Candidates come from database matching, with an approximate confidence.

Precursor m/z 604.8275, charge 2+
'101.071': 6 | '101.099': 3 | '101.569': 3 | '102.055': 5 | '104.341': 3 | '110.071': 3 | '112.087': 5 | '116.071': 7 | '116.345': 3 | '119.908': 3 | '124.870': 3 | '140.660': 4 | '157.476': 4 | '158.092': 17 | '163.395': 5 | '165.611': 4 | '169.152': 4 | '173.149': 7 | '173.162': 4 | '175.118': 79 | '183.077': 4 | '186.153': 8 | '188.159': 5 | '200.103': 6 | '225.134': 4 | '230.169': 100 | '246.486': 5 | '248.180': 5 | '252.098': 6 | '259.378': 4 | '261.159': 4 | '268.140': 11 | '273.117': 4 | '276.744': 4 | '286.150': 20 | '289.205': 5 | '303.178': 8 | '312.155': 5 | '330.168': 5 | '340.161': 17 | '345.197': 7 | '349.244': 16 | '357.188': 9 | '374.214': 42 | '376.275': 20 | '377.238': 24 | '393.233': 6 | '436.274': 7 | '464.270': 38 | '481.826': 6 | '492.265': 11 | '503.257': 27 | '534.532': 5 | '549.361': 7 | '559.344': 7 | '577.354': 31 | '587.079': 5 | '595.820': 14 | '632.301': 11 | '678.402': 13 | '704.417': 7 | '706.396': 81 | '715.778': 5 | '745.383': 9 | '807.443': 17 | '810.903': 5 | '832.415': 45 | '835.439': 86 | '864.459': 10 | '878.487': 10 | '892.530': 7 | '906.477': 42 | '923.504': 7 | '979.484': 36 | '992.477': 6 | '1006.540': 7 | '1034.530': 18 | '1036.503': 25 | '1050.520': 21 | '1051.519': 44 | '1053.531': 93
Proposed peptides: {"(+229.16)-FSLEEAQR": 0.99}
Molecular formula: C50[13C]4H86N13[15N]O17
Monoisotopic mass: 1207.6400 Da
Share of listed intensity explained: 63%
Bonds covered: 7 of 7
Order taken from the database: none
Fragment matches: 175.12 -> y1; 303.18 -> y2; 374.21 -> y3; 503.26 -> y4; 632.30 -> y5; 745.38 -> y6; 832.42 -> y7; 377.24 -> b1; 464.27 -> b2; 577.35 -> b3; 706.40 -> b4; 835.44 -> b5; 906.48 -> b6; 1034.53 -> b7; 158.09 -> y1-NH3; 286.15 -> y2-NH3; 357.19 -> y3-NH3; 559.34 -> b3-H2O; 349.24 -> a1; 436.27 -> a2; 549.36 -> a3; 678.40 -> a4; 807.44 -> a5; 878.49 -> a6; 1006.54 -> a7; 595.82 -> parent-H2O 2+; 200.10 -> internal AQ; 312.16 -> internal SLE-H2O; 330.17 -> internal SLE; 101.07 -> immonium Q; 102.06 -> immonium E; 112.09 -> immonium R-NH3; 230.17 -> tag ion

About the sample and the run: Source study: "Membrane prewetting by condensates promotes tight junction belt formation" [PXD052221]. Material from Canis lupus familiaris was analysed. Conditions of this sample: strain: MDCK-II. The protein sample was treated with trypsin for digestion. The instrument used was Orbitrap Fusion Lumos.